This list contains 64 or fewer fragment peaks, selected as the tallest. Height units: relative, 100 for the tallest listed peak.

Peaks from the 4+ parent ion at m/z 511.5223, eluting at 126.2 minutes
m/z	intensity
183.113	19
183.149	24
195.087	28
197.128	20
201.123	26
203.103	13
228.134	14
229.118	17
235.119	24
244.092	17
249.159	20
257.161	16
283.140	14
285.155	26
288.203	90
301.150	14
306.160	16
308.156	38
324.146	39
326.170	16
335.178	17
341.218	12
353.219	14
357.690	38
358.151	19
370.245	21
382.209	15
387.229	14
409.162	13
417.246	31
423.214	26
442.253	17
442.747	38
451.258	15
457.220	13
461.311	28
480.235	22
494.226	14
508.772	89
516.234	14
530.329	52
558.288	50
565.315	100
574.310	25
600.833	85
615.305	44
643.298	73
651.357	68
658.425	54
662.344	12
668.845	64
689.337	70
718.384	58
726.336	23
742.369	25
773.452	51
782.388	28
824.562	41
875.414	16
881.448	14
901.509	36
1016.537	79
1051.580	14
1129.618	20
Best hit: VWHGYVTAIDQDKIELR
Confidence: 99%
Mods: none | Theoretical neutral mass: 2042.0585 Da | Precursor error: +0.8 ppm | Bond coverage: 13 of 16 | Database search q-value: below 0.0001 | From protein: Uncharacterized protein (CT1445, Q8KCH6) | Taxon: Chlorobaculum tepidum | Residues whose order the peaks leave open: V1-H3, L16-R17
Assignments:
183.113: internal-VT-H2O
195.087: internal-HG
201.123: internal-VT
203.103: b3-H2O++
229.118: internal-ID
244.092: internal-DQ
288.203: y2
324.146: internal-WH
358.151: internal-HGY
387.229: y6++
417.246: y3
423.214: b3
442.253: y7-H2O++
442.747: y7-NH3++
451.258: y7++
457.220: internal-HGYV
480.235: b4
508.772: y8++
530.329: y4
565.315: y9++
600.833: y10++
615.305: a5
643.298: b5
651.357: y11++
658.425: y5
742.369: b6
773.452: y6
901.509: y7
1016.537: y8
1129.618: y9

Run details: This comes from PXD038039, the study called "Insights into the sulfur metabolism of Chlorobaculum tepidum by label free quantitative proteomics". In terms of species, the sample is from Chlorobaculum tepidum TLS. Sample details: material: whole cell lysate; time: 40 hours post incubation. Proteins were proteolysed with trypsin. Spectra were acquired by HCD fragmentation.